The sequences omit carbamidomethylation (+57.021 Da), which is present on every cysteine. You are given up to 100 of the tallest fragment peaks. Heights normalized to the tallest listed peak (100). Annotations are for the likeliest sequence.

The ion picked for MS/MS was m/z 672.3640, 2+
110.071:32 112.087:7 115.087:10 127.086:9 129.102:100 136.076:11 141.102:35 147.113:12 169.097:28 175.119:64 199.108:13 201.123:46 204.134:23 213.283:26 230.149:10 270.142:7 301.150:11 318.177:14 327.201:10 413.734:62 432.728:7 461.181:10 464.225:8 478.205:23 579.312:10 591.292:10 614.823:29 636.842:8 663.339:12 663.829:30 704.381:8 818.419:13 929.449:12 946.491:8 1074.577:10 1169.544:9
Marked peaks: y(1) +K 147.113 | y(2) +G 204.134 | y(3) +N 318.177 | y(4) +C 478.205 | y(5) +L 591.292 | y(6) +L 704.381 | y(7) +N 818.419 | y(8) +Q 946.491 | y(9) +K 1074.577 | y(11)²⁺ +PT 636.842 | b(2) +AP 169.097 | b(3) +T 270.142 | y(1)-H2O 129.102 | y(3)-NH3 301.150 | y(4)-NH3 461.181 | y(8)-NH3 929.449 | y(10)-H2O²⁺ 579.312 | a(2) 141.102 | internal PTK 327.201
Possible sequences:
1. APTKQNLLCNGK [highly likely, 90%]
Formula: C56H98N18O18S
Precursor mass error: +8.0 ppm
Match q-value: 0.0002
Neutral mass: 1342.713 Da
Residues the ladder does not order: none

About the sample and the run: organism=Dreissena polymorpha. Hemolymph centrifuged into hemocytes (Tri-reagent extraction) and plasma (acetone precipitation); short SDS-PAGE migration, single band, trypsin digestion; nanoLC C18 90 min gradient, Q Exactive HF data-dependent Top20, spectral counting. Enzyme: trypsin. Mass spectrometer used: Q Exactive HF.